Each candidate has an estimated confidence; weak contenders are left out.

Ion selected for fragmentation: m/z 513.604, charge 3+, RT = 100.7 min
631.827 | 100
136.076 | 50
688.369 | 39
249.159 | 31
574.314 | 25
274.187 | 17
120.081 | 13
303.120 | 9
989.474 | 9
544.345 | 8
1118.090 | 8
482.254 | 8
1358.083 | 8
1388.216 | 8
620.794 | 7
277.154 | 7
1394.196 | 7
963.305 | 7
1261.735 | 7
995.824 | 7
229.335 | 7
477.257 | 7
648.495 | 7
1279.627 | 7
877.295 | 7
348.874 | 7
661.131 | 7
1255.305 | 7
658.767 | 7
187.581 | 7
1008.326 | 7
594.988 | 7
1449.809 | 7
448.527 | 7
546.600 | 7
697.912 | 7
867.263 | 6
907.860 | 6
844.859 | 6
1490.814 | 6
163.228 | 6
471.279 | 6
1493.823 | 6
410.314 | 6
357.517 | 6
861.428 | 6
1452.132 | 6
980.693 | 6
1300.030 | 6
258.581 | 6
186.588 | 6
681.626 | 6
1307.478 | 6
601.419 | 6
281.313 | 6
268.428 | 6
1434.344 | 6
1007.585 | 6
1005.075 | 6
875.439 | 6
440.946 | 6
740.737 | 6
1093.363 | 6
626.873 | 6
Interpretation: YLDALAAFRDEVR
Confidence in the match: strong, 90%
Modifications: none
Calculated mass: 1537.7889 Da
Intensity explained: 45%
Bonds covered: 5 of 12
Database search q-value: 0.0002
Organism: Chlamydomonas reinhardtii
Fragment annotation: [(631.827, "y11²⁺"), (136.076, "Y immonium"), (688.369, "y12²⁺"), (249.159, "a2"), (574.314, "y10²⁺"), (274.187, "y2"), (120.081, "F immonium"), (482.254, "y8²⁺"), (277.154, "b2"), (875.439, "y7-NH3")]

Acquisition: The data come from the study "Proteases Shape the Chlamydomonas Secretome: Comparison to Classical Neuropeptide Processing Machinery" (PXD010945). The origin of the sample is Chlamydomonas reinhardtii. Soluble secretome of mating Chlamydomonas reinhardtii gametes (plus and minus mixed) was analysed to find proteases and cleaved extracellular matrix proteins such as pherophorins. Proteins were fractionated by SDS-PAGE gel slices and identified by LC-MS/MS. Runs are replicate secretome preparations without a comparison between conditions. The sample: material: soluble secretome of mating gametes; extract: SDS-PAGE gel slice, tryptic digest. Cleavage enzyme: trypsin. Acquired on Orbitrap Fusion.